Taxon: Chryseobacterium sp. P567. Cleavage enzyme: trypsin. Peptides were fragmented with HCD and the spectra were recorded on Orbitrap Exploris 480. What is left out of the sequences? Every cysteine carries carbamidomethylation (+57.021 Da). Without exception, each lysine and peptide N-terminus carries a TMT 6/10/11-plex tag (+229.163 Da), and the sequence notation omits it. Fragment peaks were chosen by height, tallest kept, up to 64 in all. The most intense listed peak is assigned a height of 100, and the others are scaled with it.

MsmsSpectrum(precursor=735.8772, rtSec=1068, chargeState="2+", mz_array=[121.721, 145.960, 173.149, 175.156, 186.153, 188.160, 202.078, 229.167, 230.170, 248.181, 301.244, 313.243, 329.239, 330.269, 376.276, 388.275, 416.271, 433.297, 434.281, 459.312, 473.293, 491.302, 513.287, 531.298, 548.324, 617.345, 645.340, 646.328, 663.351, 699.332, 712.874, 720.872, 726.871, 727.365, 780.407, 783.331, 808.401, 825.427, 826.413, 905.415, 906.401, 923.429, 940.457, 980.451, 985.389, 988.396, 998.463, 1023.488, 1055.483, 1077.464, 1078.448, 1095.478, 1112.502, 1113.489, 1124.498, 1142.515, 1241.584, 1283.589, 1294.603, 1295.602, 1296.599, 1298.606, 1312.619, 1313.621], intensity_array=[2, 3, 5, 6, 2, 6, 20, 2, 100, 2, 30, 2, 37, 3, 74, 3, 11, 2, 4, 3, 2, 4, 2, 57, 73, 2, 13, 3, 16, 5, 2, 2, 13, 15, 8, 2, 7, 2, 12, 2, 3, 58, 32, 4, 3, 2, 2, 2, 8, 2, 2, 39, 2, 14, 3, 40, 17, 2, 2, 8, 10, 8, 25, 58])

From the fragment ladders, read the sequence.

A neutral mass of 1469.740 Da follows from the precursor at m/z 735.8772 with charge 2+.

y ladder, read from the C-terminal end, beginning with water plus a proton (19.018):
y1 376.276: +357.258 = K(+229.16)
y2 491.302: +115.026 = D
y3 548.324: +57.022 = G
y4 663.351: +115.027 = D
y5 826.413: +163.062 = Y
y6 940.457: +114.044 = N
y7 1055.483: +115.026 = D
y8 1142.515: +87.032 = S
MH+ exceeds the last y ion by 328.23, corresponding to V with the terminal +229.16

We read the b series from the N-terminus, starting from a proton (1.007):
b1 329.239: +328.232 = V with the terminal +229.16
b2 416.271: +87.032 = S
b3 531.298: +115.027 = D
b4 645.340: +114.042 = N
b5 808.401: +163.061 = Y
b6 923.429: +115.028 = D
b7 980.451: +57.022 = G
b8 1095.478: +115.027 = D
The whole peptide (MH+ - H2O) lies 357.26 above the last b ion, matching K(+229.16)

The matching sequence is VSDNYDGDK, which has a calculated mass of 1469.740 Da.

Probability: 0.99
Explained peaks: 230.170: cleaved tag, 301.244: a1, 329.239: b1, 376.276: y1, 388.275: a2, 416.271: b2, 473.293: y2-H2O, 491.302: y2, 513.287: b3-H2O, 531.298: b3, 548.324: y3, 617.345: a4, 645.340: b4, 646.328: y4-NH3, 663.351: y4, 726.871: prec-H2O^2, 727.365: prec-NH3^2, 780.407: a5, 808.401: b5, 826.413: y5, 905.415: b6-H2O, 906.401: b6-NH3, 923.429: b6, 940.457: y6, 980.451: b7, 1055.483: y7, 1077.464: b8-H2O, 1078.448: b8-NH3, 1095.478: b8, 1124.498: y8-H2O, 1142.515: y8